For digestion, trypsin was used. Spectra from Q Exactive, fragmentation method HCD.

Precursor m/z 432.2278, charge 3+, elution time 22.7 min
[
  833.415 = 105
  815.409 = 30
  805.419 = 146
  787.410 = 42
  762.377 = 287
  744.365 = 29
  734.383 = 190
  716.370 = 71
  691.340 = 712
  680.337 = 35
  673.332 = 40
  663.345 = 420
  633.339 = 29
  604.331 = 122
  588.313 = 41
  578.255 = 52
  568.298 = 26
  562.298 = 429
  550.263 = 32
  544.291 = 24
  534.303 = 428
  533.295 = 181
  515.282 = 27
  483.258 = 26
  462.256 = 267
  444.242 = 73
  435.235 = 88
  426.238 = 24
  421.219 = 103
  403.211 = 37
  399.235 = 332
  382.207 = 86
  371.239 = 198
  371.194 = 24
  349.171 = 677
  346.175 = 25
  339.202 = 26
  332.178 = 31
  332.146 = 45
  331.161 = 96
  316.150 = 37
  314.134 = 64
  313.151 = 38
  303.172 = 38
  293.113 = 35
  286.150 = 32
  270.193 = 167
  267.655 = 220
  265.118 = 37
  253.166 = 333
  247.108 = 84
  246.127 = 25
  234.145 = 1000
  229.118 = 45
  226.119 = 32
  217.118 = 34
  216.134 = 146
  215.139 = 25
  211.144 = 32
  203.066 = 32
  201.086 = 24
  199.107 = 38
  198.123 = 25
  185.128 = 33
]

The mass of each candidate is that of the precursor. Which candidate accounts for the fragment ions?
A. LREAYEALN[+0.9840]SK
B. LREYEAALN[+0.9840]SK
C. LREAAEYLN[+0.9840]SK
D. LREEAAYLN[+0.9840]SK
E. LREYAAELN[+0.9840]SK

B, sequence LREYEAALN[+0.9840]SK. The matched b and y ions number 9 for A, 12 for B, 6 for C, 6 for D and 8 for E.

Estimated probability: 99%
Ion assignments: 234.145 = y2; 349.171 = y3; 462.256 = y4; 533.295 = y5; 604.331 = y6; 270.193 = b2; 399.235 = b3; 562.298 = b4; 691.340 = b5; 346.175 = b5^2+; 762.377 = b6; 833.415 = b7; 216.134 = y2-18; 217.118 = y2-17; 331.161 = y3-18; 332.146 = y3-17; 444.242 = y4-18; 515.282 = y5-18; 253.166 = b2-17; 382.207 = b3-17; 544.291 = b4-18; 673.332 = b5-18; 744.365 = b6-18; 815.409 = b7-18; 371.239 = a3; 534.303 = a4; 663.345 = a5; 734.383 = a6; 805.419 = a7; 185.128 = AL internal; 201.086 = EA internal; 203.066 = N[+0.9840]S internal; 229.118 = LN[+0.9840] internal; 265.118 = EY-28 internal; 286.150 = RE internal; 293.113 = EY internal; 316.150 = LN[+0.9840]S internal; 371.194 = AALN[+0.9840] internal; 578.255 = REYE internal